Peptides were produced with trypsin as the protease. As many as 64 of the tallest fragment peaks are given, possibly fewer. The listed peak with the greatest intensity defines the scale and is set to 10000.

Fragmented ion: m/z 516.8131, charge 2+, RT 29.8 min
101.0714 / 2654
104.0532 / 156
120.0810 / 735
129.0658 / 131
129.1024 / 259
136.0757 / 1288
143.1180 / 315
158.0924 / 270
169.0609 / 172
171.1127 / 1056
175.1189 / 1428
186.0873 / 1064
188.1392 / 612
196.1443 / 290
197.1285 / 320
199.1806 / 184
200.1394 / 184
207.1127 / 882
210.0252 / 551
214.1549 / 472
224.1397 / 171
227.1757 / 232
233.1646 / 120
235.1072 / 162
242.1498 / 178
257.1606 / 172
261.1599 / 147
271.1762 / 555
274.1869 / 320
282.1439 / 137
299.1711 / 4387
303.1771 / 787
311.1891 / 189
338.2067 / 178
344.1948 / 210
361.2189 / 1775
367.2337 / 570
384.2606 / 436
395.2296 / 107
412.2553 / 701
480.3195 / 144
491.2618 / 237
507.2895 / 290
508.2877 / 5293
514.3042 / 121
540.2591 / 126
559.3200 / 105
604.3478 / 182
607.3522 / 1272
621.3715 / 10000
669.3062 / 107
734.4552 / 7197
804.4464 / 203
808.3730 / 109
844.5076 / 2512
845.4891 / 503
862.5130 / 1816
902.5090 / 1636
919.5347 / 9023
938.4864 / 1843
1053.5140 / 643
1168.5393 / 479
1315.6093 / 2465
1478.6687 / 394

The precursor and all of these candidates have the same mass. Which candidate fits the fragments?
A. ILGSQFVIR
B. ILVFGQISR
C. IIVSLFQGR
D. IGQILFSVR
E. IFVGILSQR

IGQILFSVR, option D. Match counts for b and y ions: 3 for A, 3 for B, 3 for C, 12 for D and 4 for E.

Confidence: 99%
Interpreted peaks: [(101.07, "imm(Q)"), (120.08, "imm(F)"), (143.12, "a2"), (158.09, "y1-NH3"), (171.11, "b2"), (175.12, "y1"), (186.09, "internal GQ"), (199.18, "internal IL-CO"), (207.11, "internal FS-CO"), (214.15, "internal QI-CO"), (227.18, "internal IL"), (233.16, "internal LF-CO"), (235.11, "internal FS"), (242.15, "internal QI"), (257.16, "y2-NH3"), (261.16, "internal LF"), (271.18, "a3"), (274.19, "y2"), (282.14, "b3-NH3"), (299.17, "b3"), (311.19, "y5++"), (344.19, "y3-NH3"), (361.22, "y3"), (384.26, "a4"), (395.23, "b4-NH3"), (412.26, "b4"), (491.26, "y4-NH3"), (508.29, "y4"), (604.35, "y5-NH3"), (621.37, "y5"), (734.46, "y6"), (844.51, "y7-H2O"), (845.49, "y7-NH3"), (862.51, "y7"), (902.51, "y8-NH3"), (919.53, "y8")]